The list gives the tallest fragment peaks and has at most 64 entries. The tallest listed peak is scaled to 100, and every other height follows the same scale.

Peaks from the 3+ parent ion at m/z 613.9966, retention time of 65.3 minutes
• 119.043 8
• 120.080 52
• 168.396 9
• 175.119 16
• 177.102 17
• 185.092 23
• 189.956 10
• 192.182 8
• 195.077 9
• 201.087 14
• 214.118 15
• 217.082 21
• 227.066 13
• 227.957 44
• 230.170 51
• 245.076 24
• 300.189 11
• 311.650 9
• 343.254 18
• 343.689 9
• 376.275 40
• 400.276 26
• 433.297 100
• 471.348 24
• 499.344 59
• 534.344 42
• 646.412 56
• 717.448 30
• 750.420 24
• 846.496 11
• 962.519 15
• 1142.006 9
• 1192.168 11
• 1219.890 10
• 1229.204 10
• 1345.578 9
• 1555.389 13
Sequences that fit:
* (tmt)-IGVFAEDEDTTGK(tmt) - secure, 99%
Modified residues: a TMT 6/10/11-plex tag on the N-terminus and a TMT 6/10/11-plex tag on K13; Error: +0.7 ppm; Matched intensity: 69%; Backbone bonds with an ion: 10 of 12; Protein match: Calcium-transporting ATPase sarcoplasmic/endoplasmic reticulum type (SERCA, P22700); Residues: 639-651; Organism: Drosophila melanogaster
Explained peaks:
y1 +K(tmt) 376.275
y2 +G 433.297
y3 +T 534.344
y5 +DT 750.420
b1 +(tmt)-I 343.254
b2 +G 400.276
b3 +V 499.344
b4 +F 646.412
b5 +A 717.448
b6 +E 846.496
a3 471.348
int(AE) 201.087
int(DT) 217.082
int(ED-H2O) 227.066
int(ED) 245.076
imm F 120.080
tag ion 230.170

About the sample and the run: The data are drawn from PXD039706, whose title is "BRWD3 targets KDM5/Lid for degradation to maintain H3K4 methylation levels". Species of origin: Drosophila melanogaster. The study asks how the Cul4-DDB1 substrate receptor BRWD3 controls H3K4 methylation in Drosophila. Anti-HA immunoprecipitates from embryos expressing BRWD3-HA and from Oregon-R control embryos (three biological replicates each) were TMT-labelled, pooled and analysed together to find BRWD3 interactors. Recorded for this sample: material: embryos; time: 18-24 h after egg laying; extract: anti-HA immunoprecipitation; mixed conditions: BRWD3-HA IP and Oregon-R control IP, 3 replicates each. Proteolytic enzyme: trypsin. Which instrument and fragmentation? Orbitrap Fusion and HCD.